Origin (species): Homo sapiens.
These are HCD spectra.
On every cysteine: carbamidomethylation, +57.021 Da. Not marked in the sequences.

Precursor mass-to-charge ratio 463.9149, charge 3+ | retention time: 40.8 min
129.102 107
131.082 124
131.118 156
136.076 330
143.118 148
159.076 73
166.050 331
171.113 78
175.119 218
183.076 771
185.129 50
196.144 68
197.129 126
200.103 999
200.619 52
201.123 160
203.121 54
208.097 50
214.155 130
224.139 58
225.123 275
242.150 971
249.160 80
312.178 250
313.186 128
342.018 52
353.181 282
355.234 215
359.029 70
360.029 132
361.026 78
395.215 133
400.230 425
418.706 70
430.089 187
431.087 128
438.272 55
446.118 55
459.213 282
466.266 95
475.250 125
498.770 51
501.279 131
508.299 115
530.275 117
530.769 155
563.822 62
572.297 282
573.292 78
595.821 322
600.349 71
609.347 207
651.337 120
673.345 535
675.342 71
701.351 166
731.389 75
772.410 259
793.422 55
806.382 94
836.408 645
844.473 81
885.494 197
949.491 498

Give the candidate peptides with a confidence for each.
#1 AQLQIYTLM(ox)HR 99%

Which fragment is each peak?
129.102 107 ?
131.082 124 ?
131.118 156 ?
136.076 330 immonium Y
143.118 148 ?
159.076 73 ?
166.050 331 ?
171.113 78 ?
175.119 218 y1
183.076 771 b2-NH3
185.129 50 ?
196.144 68 ?
197.129 126 ?
200.103 999 b2
200.619 52 ?
201.123 160 ?
203.121 54 ?
208.097 50 ?
214.155 130 int. QL-CO
224.139 58 ?
225.123 275 ?
242.150 971 int. QL
249.160 80 ?
312.178 250 y2
313.186 128 b3
342.018 52 ?
353.181 282 ?
355.234 215 int. LQI
359.029 70 ?
360.029 132 ?
361.026 78 ?
395.215 133 y3-CH4SO
400.230 425 ?
418.706 70 y6²⁺
430.089 187 ?
431.087 128 ?
438.272 55 ?
446.118 55 ?
459.213 282 y3
466.266 95 ?
475.250 125 y7²⁺
498.770 51 ?
501.279 131 ?
508.299 115 y4-CH4SO
530.275 117 y8-H2O²⁺
530.769 155 y8-NH3²⁺
563.822 62 y9-CH4SO²⁺
572.297 282 y4
573.292 78 ?
595.821 322 y9²⁺
600.349 71 ?
609.347 207 y5-CH4SO
651.337 120 y10-NH3²⁺
673.345 535 y5
675.342 71 ?
701.351 166 ?
731.389 75 ?
772.410 259 y6-CH4SO
793.422 55 ?
806.382 94 ?
836.408 645 y6
844.473 81 ?
885.494 197 y7-CH4SO
949.491 498 y7

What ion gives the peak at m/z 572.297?
m/z: 572.297 | Ion: y4 | Description: the last 4 residues (LMHR), charge 1+

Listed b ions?
b2 and b3.

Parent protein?
Regulator of G-protein signaling 17 (RGS17, Q9UGC6), residues 174 to 184; number of other genes with the same peptide: 2.

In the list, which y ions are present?
y1, y2, y3, y4, y5, y6, y7 and y9.